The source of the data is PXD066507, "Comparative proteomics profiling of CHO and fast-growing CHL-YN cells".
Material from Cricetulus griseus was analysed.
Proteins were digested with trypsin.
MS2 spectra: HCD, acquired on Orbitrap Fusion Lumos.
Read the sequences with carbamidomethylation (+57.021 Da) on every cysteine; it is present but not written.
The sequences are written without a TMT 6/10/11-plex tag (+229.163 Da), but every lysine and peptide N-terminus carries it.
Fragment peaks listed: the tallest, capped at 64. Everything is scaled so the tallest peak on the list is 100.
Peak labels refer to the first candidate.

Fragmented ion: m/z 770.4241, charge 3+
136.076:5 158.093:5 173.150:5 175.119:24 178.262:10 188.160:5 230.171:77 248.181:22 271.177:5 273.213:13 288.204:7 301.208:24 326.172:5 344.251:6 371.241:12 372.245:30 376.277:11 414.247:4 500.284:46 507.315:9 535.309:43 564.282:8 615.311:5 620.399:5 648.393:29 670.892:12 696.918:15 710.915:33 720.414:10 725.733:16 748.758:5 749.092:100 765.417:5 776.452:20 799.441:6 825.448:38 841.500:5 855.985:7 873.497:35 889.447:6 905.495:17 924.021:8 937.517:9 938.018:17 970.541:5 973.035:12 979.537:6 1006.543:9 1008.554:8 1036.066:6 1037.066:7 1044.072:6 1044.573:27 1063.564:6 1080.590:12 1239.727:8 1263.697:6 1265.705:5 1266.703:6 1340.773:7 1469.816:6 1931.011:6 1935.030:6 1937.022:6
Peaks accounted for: y1 175.119 | y2 288.204 | y4 564.282 | y7 889.447 | b1 301.208 | b2 372.245 | b3 535.309 | b4 648.393 | b5 776.452 | b6 905.495 | b7 1006.543 | b8 1063.564 | b9 2+ 710.915 | b12 2+ 873.497 | b13 2+ 938.018 | y1-NH3 158.093 | y2-NH3 271.177 | y3-CH4SO 371.241 | y4-CH4SO 500.284 | y5-CH4SO 615.311 | y7-CH4SO 825.448 | y9-CH4SO 1239.727 | y10-CH4SO 1340.773 | y11-CH4SO 1469.816 | a1 273.213 | a2 344.251 | a3 507.315 | a4 620.399 | p-CH4SO 3+ 749.092 | int. PLD 326.172 | imm. Y 136.076 | tag ion 230.171
Best match: AAYLQETGKPLDEM[Oxidation]LR (0.99)
Formula: C96[13C]8H171N23[15N]2O31S
Calculated monoisotopic mass: 2308.2503 Da
Neutral mass: 2308.250 Da
Residues whose order the peaks leave open: P10-D12